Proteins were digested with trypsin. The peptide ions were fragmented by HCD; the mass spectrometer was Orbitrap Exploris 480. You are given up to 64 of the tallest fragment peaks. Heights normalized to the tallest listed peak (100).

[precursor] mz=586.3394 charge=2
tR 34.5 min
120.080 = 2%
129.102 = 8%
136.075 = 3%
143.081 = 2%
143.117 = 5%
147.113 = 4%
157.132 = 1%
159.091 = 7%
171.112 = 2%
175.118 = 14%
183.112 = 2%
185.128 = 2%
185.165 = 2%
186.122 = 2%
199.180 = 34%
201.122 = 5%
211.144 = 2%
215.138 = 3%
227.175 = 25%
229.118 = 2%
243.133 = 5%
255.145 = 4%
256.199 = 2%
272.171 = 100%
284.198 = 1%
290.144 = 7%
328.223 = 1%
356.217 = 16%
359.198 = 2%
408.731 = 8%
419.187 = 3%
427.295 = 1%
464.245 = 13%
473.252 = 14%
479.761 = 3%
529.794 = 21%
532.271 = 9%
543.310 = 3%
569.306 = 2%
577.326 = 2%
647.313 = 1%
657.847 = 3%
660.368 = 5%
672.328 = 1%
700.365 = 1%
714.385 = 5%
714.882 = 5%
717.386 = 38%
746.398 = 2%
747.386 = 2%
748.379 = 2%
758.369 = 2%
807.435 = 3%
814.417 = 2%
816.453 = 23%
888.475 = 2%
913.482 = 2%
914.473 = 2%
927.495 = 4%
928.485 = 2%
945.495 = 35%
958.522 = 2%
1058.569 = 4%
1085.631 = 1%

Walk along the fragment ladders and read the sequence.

Converting the precursor at m/z 586.3394 (2+) to neutral mass gives 1170.664 Da.

y series, read from the C-terminus, beginning at water plus a proton (19.018):
y1 175.118: +156.100 = R
y2 290.144: +115.026 = D
y3 419.187: +129.043 = E
y4 532.271: +113.084 = L/I
y5 660.368: +128.097 = K
y6 717.386: +57.018 = G
y7 816.453: +99.067 = V
y8 945.495: +129.042 = E
Between the last y ion and the whole peptide (MH+): 226.18 = a gap consistent with L/I + L/I

For the b series, read from the N-terminus and start from a proton (1.007):
b2 227.175: +226.168 = a gap consistent with L/I + L/I
b3 356.217: +129.042 = E

What the steps support is [226.168]EVGKLEDR; they leave the rest open. L stands for leucine or isoleucine, which have the same mass.

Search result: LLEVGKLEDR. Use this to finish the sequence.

226.168: LL, 226.168 by calculation
Whole peptide: calculated 1170.661 Da, measured 1170.664.

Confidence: 0.99
Matched peaks: 175.118 (y1); 186.122 (internal-GK); 199.180 (a2); 201.122 (internal-EV-CO); 215.138 (internal-LE-CO); 227.175 (b2); 229.118 (internal-EV); 243.133 (internal-LE); 290.144 (y2); 328.223 (a3); 356.217 (b3); 359.198 (y6++); 408.731 (y7++); 419.187 (y3); 464.245 (y8-H2O++); 473.252 (y8++); 529.794 (y9++); 532.271 (y4); 577.326 (prec-H2O++); 660.368 (y5); 700.365 (y6-NH3); 717.386 (y6); 816.453 (y7); 945.495 (y8)